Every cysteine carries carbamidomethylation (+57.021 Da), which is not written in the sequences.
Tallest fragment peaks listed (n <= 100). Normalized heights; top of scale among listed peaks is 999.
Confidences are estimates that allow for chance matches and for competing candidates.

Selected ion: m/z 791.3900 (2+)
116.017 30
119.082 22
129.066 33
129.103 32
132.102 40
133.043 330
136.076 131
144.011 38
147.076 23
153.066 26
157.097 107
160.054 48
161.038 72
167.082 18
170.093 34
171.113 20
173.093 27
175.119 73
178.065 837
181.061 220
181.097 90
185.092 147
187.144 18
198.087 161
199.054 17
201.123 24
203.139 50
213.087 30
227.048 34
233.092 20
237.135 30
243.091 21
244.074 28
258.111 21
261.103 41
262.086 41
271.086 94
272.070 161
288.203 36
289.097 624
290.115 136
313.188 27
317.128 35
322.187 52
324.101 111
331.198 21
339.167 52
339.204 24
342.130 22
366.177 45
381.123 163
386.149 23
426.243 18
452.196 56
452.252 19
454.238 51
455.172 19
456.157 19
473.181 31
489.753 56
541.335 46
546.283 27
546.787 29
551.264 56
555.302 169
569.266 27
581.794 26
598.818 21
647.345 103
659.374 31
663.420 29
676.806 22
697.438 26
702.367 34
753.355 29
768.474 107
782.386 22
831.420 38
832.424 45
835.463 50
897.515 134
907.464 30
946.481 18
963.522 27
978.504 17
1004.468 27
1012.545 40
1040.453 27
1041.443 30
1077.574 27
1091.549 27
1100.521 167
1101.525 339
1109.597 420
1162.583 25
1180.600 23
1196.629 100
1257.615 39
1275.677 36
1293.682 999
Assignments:
1293.68 → y12
289.10 → b2
1109.60 → y10
133.04 → a1
555.30 → y10²⁺
272.07 → b2-NH3
185.09 → internal PS
897.52 → y8
768.47 → y7
157.10 → internal PS-CO
647.35 → y12²⁺
1196.63 → y11
271.09 → b2-H2O
454.24 → internal EARP
203.14 → y2
541.34 → y5
261.10 → a2
1012.55 → y9
132.10 → y1
1275.68 → y12-H2O
702.37 → y13-H2O²⁺
473.18 → b4
1041.44 → b9
213.09 → internal PD
546.79 → y10-NH3²⁺
313.19 → y3-H2O
569.27 → internal PDEAR
697.44 → y6
339.20 → internal PLQ
386.15 → b3
782.39 → prec-H2O²⁺
342.13 → internal PDE
598.82 → y11²⁺
331.20 → y3
456.16 → b4-NH3
455.17 → b4-H2O
167.08 → internal PS-H2O
Proposed peptide: CQPSPDEARPLQAL
Assignment confidence: 99%
Also possible: none
PTMs: only the fixed ones | Elemental formula: C66H108N20O23S | Precursor error: +2.4 ppm | Share of listed intensity explained: 51% | Bond coverage: 11 of 13 | From protein: Insulin-like growth factor-binding protein 3 (IGFBP3, P17936) | Location: 94-107 | Precursor neutral mass: 1580.765 Da | Order not fixed by the main ion series: C1-Q2, P10-L11
Probable second peptide in the scan: YCGVPGDGDEELLR/2 at m/z 790.36, with y1 175.12, y2 288.20, b2 324.10, b3 381.12, y5 659.37, y7 831.42, y10 1100.52

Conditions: The sample is from Homo sapiens. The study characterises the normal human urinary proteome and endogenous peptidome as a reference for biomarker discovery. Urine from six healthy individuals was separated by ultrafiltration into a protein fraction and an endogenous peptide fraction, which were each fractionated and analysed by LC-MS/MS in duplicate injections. Sample details: material: urine; clinical group: healthy; extract: protein fraction (ultrafiltration retentate, digested); fraction: fraction 3-5; method: LC-MS/MS, Q Exactive. MS/MS fragmentation: HCD.